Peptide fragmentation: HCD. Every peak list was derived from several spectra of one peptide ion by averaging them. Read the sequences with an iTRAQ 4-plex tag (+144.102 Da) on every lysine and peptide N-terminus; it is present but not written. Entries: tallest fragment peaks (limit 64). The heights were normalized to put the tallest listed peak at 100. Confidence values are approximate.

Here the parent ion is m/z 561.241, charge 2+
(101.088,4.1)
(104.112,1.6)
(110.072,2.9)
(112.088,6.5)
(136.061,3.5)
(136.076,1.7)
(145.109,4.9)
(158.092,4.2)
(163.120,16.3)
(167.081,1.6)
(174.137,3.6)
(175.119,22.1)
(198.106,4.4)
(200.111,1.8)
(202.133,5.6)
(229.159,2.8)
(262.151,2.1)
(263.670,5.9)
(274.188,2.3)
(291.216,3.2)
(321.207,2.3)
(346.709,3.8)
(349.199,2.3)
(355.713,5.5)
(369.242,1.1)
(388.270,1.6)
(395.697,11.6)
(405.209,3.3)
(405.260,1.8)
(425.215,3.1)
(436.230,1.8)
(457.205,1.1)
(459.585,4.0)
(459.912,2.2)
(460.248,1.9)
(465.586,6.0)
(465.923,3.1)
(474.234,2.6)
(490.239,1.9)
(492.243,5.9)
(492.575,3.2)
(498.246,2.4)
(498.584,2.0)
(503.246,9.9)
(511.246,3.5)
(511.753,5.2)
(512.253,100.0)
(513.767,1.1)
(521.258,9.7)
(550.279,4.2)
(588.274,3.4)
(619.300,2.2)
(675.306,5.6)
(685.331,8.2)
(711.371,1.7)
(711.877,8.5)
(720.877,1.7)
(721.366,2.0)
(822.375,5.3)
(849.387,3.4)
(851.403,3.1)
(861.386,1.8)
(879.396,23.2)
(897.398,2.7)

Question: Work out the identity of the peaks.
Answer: {"y(1)": 175.119, "y(3)": 405.209, "b(1)": 202.133, "b(2)": 349.199, "b(3)": 436.230, "b(4)": 550.279, "y(1)-NH3": 158.092, "y(4)-H3PO4": 474.234, "y(5)-H3PO4": 588.274, "y(6)-H3PO4": 675.306, "y(7)-H3PO4": 822.375, "b(5)-H3PO4": 619.300, "b(7)-H3PO4": 849.387, "a(1)": 174.137, "a(2)": 321.207, "p-H3PO4^2": 512.253, "immonium R-NH3": 112.088, "cleaved tag": 145.109}

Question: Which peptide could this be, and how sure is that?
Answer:
* GFSNS(ph)TER (confidence 95%)

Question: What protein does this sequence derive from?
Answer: Inactive tyrosine-protein kinase PEAK1 (Peak1, Q69Z38), residues 687 to 694.

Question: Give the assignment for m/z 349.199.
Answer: The signal at m/z 349.199 corresponds to b(2), namely the first 2 residues (GF), charge 1+.